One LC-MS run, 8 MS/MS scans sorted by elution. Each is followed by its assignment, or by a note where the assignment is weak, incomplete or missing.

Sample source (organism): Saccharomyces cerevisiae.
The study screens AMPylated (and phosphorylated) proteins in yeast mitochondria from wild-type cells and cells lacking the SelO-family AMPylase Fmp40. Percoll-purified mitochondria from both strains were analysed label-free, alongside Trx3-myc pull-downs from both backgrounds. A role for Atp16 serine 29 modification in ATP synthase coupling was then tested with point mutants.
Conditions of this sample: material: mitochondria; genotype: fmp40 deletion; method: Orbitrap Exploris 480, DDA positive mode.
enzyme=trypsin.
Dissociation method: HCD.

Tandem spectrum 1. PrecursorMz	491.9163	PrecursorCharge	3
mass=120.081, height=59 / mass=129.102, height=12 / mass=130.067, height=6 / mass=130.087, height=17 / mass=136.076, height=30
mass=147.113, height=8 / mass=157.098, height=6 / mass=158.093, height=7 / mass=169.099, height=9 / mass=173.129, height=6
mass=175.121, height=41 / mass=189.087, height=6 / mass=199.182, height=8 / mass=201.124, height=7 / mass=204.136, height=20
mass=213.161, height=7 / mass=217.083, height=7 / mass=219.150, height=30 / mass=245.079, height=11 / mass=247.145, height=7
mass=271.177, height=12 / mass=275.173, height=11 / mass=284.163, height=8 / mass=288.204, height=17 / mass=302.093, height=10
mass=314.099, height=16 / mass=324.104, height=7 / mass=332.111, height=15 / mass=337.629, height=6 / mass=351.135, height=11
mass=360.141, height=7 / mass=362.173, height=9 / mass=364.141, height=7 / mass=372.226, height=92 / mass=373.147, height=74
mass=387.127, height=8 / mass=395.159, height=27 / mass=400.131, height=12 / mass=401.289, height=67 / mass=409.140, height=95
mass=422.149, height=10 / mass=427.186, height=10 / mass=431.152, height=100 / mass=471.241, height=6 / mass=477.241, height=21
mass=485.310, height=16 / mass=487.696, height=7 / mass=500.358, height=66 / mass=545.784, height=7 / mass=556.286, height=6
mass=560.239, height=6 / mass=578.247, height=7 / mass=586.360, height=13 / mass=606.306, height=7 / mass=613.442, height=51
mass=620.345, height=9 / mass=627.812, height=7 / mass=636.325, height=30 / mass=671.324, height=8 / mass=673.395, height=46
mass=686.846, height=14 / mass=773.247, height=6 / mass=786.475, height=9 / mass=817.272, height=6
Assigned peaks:
- y1+ +R, 175.12
- y2+ +I, 288.20
- y3+ +L, 401.29
- y4+ +V, 500.36
- y5+ +L, 613.44
- y10++, 636.33
- y11++ +T, 686.85
- y1-NH3+, 158.09
- y2-NH3+, 271.18
- y9-H2O++, 545.78
- y10-NH3++, 627.81
- Imm-Y, 136.08
Leading candidate: TTYENVDLVLIR with a calcium ion in place of two protons (+37.947 Da); the site is not settled (prob. 0.90)

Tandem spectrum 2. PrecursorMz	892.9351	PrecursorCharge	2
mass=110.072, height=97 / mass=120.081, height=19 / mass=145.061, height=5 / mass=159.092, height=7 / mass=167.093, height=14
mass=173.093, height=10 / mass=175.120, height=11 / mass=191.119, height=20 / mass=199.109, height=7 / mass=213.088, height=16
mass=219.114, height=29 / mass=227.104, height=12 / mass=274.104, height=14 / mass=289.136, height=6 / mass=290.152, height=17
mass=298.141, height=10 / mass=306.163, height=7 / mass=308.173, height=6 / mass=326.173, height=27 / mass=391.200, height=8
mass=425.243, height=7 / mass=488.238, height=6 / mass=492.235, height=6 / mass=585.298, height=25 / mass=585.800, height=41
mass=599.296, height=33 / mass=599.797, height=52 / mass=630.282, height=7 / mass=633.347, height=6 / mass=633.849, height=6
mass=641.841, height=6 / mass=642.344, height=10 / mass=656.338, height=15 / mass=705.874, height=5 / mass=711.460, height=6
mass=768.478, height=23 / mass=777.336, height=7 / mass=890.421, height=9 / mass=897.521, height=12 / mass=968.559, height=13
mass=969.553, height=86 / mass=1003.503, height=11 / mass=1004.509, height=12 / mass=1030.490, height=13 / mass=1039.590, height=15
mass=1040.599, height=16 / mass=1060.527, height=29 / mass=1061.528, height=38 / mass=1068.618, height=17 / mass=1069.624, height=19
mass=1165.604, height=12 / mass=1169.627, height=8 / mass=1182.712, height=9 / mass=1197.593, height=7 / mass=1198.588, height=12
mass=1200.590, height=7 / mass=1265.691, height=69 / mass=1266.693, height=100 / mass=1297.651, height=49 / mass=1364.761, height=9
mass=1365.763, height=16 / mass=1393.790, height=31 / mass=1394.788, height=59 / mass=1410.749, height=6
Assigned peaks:
- y1+ +R, 175.12
- y4+ +YYE, 630.28
- y8+, 1030.49
- y10+ +GI, 1200.59
- y11+ +P, 1297.65
- b2+ +SG, 145.06
- b3+ +E, 274.10
- b5+ +LT, 488.24
- b6+ +P, 585.30
Leading candidate: SGELTPGISALEYYER (prob. 0.60)

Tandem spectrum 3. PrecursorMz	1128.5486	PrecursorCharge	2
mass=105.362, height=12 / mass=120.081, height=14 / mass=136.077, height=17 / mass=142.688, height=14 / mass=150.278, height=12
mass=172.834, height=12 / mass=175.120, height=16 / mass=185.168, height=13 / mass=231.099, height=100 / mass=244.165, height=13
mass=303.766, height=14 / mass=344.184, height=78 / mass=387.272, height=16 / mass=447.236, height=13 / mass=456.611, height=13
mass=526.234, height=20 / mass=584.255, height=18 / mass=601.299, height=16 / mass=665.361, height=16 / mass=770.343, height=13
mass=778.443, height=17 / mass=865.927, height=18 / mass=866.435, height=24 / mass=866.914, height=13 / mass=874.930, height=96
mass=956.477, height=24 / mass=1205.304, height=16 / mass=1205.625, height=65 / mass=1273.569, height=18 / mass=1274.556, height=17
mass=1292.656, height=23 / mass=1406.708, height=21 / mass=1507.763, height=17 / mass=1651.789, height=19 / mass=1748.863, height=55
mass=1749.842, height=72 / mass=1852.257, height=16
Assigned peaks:
- y1+ +R, 175.12
- y3+ +VL, 387.27
- y5+ +YD, 665.36
- y6+ +I, 778.44
- y10+, 1205.63
- y11+ +S, 1292.66
- y12+ +N, 1406.71
- y13+ +T, 1507.76
- y15+ +GS, 1651.79
- y16+ +P, 1748.86
- y16++, 874.93
- y17++ +Y, 956.48
- b2+ +TE, 231.10
- b3+ +L, 344.18
- y16-H2O++, 865.93
- y16-NH3++, 866.44
- Imm-Y, 136.08
Leading candidate: TELYPGSTNSPTNDIYDVLR at M+1 (prob. 0.99)
Mods: none; Calculated mass: 2254.0754 Da; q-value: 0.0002

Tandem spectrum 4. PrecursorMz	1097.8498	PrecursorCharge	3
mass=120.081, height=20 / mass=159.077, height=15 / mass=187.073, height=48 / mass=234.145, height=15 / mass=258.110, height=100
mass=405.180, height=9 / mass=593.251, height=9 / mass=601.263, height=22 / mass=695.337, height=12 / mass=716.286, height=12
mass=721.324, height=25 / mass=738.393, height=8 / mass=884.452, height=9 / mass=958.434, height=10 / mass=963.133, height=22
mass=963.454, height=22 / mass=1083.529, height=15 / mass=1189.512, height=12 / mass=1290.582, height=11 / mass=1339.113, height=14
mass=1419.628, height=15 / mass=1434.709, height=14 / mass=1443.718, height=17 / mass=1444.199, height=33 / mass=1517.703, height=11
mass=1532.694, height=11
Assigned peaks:
- y2+ +SK, 234.15
- y5+ +HDD, 601.26
- y6+ +D, 716.29
- y8+ +NK, 958.43
- y11+ +SGS, 1189.51
- y12+ +T, 1290.58
- y13+ +E, 1419.63
- y19++, 1083.53
- b2+ +DA, 187.07
- b3+ +A, 258.11
- b4+ +F, 405.18
- b13+, 1532.69
- y25-H2O++, 1434.71
- a2+, 159.08
- int. PLEDEH, 721.32
- Imm-F, 120.08
Leading candidate: DAAFPLEDEHPFYILIETSGSNKDHDDSK at M+1 (prob. 0.90)
Mods: none; Calculated mass: 3289.5051 Da; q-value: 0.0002

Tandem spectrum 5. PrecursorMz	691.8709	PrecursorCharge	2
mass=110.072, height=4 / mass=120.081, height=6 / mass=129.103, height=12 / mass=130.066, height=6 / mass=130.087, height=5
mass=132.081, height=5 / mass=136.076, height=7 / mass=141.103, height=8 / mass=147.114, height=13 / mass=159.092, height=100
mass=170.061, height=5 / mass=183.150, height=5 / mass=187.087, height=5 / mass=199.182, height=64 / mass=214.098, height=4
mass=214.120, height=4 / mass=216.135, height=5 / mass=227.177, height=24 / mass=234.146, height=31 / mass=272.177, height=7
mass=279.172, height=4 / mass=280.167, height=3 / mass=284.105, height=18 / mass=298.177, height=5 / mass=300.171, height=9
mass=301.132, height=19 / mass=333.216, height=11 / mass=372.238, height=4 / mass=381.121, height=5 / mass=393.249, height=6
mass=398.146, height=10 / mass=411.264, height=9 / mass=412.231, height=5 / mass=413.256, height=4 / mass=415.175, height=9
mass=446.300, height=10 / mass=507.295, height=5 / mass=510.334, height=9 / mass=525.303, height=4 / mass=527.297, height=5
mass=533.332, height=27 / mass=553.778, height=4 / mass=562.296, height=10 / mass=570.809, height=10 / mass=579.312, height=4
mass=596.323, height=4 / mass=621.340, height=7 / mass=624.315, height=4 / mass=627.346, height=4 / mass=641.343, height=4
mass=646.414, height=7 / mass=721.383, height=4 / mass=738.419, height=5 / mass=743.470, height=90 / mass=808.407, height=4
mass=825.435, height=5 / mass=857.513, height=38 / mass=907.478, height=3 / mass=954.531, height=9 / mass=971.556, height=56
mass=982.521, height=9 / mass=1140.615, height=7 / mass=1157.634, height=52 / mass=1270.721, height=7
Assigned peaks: no ion series assigned
Leading candidate: unassigned

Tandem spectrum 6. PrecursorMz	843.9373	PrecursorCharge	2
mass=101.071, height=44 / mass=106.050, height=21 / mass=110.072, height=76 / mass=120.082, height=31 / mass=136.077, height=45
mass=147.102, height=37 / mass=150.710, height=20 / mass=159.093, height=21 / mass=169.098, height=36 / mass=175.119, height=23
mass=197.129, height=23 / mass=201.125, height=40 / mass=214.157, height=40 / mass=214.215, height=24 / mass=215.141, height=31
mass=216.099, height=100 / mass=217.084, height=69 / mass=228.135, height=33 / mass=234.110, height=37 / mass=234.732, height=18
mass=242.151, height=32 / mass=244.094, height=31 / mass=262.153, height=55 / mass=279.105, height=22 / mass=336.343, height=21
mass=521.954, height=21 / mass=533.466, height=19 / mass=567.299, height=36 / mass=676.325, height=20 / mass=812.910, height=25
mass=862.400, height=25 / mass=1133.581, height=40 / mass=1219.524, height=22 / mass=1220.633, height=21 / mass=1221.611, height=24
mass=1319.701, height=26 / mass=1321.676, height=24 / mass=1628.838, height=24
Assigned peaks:
- y1+ +R, 175.12
- y2+ +S, 262.15
- y6+, 676.33
- y8+ +AD, 862.40
- y11+ +EDL, 1219.52
- b2+ +QI, 242.15
- a1+, 101.07
- a2+, 214.16
Leading candidate: QILLEDLADIEGN(deam)SR (prob. 0.45)

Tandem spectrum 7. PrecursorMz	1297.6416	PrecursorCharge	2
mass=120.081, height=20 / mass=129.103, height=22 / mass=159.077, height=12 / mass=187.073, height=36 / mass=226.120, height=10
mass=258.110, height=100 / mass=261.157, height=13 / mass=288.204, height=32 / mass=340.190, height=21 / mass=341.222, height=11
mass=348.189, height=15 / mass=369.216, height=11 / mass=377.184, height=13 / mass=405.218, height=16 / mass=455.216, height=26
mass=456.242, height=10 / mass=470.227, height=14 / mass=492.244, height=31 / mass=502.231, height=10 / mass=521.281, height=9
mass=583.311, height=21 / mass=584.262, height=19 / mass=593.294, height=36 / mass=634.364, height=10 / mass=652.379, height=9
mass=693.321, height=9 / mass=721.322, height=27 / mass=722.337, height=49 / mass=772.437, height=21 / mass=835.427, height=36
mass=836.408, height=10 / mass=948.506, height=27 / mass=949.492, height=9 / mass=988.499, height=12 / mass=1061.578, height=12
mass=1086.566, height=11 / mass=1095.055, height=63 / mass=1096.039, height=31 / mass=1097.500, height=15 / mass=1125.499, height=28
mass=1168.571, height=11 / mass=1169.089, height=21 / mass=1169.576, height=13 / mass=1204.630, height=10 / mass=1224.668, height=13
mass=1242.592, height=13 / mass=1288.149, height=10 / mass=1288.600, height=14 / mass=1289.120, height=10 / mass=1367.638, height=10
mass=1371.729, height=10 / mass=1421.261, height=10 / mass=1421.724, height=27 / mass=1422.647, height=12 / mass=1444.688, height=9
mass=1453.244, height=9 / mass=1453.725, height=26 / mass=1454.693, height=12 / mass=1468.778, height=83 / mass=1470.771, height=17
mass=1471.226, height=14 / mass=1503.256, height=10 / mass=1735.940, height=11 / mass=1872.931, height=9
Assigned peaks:
- y2+ +NK, 261.16
- y3+ +S, 348.19
- y4+ +G, 405.22
- y5+ +S, 492.24
- y6+ +T, 593.29
- y7+ +E, 722.34
- y8+ +I, 835.43
- y9+ +L, 948.51
- y10+ +I, 1061.58
- y11+ +Y, 1224.67
- y12+ +F, 1371.73
- y13+ +P, 1468.78
- y19++, 1095.06
- y20++ +F, 1168.57
- b2+ +DA, 187.07
- b3+ +A, 258.11
- b5+ +FP, 502.23
- b10+, 1125.50
- y1-H2O+, 129.10
- a2+, 159.08
- a10+, 1097.50
- prec-H2O++, 1288.15
- prec-NH3++, 1288.60
- int. PLE, 340.19
- int. PLED, 455.22
- int. PFYI, 521.28
- int. PLEDE, 584.26
- int. PFYIL, 634.36
- int. PLEDEH, 721.32
- Imm-F, 120.08
Leading candidate: DAAFPLEDEHPFYILIETSGSNK at M+1 (prob. 0.99)
Mods: none; Calculated mass: 2592.2384 Da; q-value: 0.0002

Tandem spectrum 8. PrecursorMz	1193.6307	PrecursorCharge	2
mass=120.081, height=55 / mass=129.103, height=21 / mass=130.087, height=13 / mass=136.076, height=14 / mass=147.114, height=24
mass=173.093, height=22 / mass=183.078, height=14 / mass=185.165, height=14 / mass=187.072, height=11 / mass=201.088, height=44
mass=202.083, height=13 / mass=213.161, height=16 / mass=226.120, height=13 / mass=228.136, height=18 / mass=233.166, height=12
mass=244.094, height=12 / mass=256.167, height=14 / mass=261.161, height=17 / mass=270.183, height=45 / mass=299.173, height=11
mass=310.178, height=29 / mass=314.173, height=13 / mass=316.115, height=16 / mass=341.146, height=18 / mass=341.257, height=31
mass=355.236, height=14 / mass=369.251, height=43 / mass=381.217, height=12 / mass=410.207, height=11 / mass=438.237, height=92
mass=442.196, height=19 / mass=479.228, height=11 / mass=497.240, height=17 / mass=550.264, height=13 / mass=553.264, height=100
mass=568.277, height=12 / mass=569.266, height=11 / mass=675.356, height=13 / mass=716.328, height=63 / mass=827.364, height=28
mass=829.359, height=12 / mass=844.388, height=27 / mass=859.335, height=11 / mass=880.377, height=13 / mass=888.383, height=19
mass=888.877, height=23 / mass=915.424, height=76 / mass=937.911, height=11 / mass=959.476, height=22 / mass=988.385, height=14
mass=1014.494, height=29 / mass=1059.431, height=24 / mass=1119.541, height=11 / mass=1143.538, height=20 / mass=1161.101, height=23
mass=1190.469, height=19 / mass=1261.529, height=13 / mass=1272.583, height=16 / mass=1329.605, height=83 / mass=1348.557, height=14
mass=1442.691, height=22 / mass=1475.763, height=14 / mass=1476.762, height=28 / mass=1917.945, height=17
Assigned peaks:
- y1+ +K, 147.11
- y5+, 675.36
- y9+, 1119.54
- y12+ +PLF, 1476.76
- y16+, 1917.95
- y16++, 959.48
- b2+ +VI, 213.16
- b3+ +G, 270.18
- b4+ +V, 369.25
- y1-H2O+, 129.10
- y1-NH3+, 130.09
- a2+, 185.17
- a4+, 341.26
- Imm-F, 120.08
Leading candidate: VIGVVPQDTPLFN(deam)DTIWENVK at M+1 (prob. 0.60)